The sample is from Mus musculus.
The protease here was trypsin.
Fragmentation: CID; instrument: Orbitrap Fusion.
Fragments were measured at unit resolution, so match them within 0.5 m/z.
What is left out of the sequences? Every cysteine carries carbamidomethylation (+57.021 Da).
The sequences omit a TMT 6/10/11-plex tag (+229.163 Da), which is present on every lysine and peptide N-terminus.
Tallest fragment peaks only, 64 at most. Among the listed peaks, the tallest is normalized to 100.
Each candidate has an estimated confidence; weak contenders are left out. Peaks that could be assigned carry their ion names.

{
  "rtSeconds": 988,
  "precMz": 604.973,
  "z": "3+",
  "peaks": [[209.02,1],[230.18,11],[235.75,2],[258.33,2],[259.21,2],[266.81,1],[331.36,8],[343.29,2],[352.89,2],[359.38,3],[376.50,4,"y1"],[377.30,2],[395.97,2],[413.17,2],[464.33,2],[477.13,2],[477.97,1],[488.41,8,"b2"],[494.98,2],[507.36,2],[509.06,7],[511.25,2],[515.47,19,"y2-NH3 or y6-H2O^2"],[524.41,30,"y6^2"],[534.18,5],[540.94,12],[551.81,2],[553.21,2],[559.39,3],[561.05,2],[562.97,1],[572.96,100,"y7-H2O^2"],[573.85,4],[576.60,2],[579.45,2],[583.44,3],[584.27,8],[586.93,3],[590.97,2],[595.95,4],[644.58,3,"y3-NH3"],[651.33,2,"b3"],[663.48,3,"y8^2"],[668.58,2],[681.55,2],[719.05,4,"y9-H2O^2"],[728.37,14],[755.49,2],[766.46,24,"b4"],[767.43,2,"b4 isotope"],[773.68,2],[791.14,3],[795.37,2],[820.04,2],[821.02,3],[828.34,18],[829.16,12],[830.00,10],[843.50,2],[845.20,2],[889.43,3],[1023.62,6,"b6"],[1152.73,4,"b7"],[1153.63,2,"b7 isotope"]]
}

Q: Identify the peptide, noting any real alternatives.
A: EEYDQEEERK
P(correct): 99%
Also possible: none found

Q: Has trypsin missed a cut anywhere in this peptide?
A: 1; cleavage was missed after R9.

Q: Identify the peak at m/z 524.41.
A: Identity of m/z 524.41: y6^2 - the last 6 residues (QEEERK), charge 2+.

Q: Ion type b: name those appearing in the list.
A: b2, b3, b4, b6 and b7.

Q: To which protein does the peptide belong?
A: Cilia- and flagella-associated protein 36 (Cfap36, Q8C6E0), residues 166 to 175.